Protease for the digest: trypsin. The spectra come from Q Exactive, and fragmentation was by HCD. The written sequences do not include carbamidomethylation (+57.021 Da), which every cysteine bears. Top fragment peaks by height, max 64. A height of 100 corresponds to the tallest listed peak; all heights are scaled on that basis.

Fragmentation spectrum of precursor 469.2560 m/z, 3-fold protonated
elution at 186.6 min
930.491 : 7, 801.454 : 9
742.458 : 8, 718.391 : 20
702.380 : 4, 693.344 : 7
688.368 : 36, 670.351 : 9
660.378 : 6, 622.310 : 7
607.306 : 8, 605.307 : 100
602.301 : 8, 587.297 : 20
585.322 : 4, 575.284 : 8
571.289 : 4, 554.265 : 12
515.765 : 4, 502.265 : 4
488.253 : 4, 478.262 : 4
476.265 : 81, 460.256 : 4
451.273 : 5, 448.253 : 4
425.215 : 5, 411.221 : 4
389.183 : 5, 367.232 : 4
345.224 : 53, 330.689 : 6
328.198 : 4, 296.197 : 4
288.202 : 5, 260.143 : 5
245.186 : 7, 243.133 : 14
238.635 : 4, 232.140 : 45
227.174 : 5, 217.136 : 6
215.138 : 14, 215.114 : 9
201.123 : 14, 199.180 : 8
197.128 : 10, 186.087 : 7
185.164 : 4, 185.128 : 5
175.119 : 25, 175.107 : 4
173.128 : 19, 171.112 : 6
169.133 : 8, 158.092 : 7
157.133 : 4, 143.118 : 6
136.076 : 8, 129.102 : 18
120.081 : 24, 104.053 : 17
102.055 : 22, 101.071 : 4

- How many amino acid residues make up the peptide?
  Length: 12 residues.

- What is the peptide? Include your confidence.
  MKEVSLLEMIGR
Posterior probability: 0.98

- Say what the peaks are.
  102.055: imm. E | 104.053: imm. M | 143.118: internal-IG-28 | 158.092: y1-17 | 171.112: internal-IG | 173.128: internal-SL-28 | 175.119: y1 | 199.180: internal-LL-28 | 201.123: internal-SL | 215.114: y2-17 | 215.138: internal-LE-28 | 227.174: internal-LL | 232.140: y2 | 238.635: y4^2 | 243.133: internal-LE | 260.143: b2 | 328.198: y3-17 | 345.224: y3 | 389.183: b3 | 460.256: a4 | 476.265: y4 | 488.253: b4 | 575.284: b5 | 587.297: y5-18 | 605.307: y5 | 660.378: a6 | 688.368: b6 | 718.391: y6 | 801.454: b7 | 930.491: b8

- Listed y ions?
  y1, y2, y3, y4, y5 and y6.

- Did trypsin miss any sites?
  The number of missed sites is 1: after K2.